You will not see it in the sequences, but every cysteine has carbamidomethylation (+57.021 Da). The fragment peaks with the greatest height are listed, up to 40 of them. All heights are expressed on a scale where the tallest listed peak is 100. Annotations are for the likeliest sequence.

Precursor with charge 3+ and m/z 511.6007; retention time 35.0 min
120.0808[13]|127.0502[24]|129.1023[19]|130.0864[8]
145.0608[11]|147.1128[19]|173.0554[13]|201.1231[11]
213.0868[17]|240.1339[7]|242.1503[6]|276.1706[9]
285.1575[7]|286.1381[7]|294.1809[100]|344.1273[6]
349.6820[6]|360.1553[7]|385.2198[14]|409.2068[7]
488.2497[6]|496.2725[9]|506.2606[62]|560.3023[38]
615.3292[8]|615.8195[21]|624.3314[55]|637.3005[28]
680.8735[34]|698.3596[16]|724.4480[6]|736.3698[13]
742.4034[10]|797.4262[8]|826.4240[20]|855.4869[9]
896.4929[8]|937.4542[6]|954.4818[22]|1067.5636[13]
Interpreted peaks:
  294.1809 y2
  506.2606 y4
  624.3314 y10^2
  560.3023 y9^2
  680.8735 y11^2
  637.3005 y5
  615.8195 y10-17^2
  147.1128 y1
  129.1023 y1-18
  213.0868 internal-PD
  698.3596 b6
  173.0554 b2
  736.3698 y6
  120.0808 F immonium
  145.0608 a2
  276.1706 y2-18
  496.2725 y8^2
  615.3292 y10-18^2
  797.4262 b7
  896.4929 b8
  130.0864 y1-17
  409.2068 y3
  360.1553 internal-PDF
  286.1381 b3
  242.1503 internal-LQ
  488.2497 y4-18
  349.6820 b6^2
  344.1273 internal-MPD
Proposed sequence: GDLQQRVVMPDFK, probability 0.99
Modifications: none
Chemical formula: C67H109N19O20S
Monoisotopic mass: 1531.7817 Da
Explained intensity: 79%
Cleavages seen: 11 of 12
Measured neutral mass: 1531.780 Da
Residues whose order the peaks leave open: G1-D2

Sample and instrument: Sample details: run type: standard. The spectra were recorded with HCD fragmentation. Origin: chemical peptide synthesis.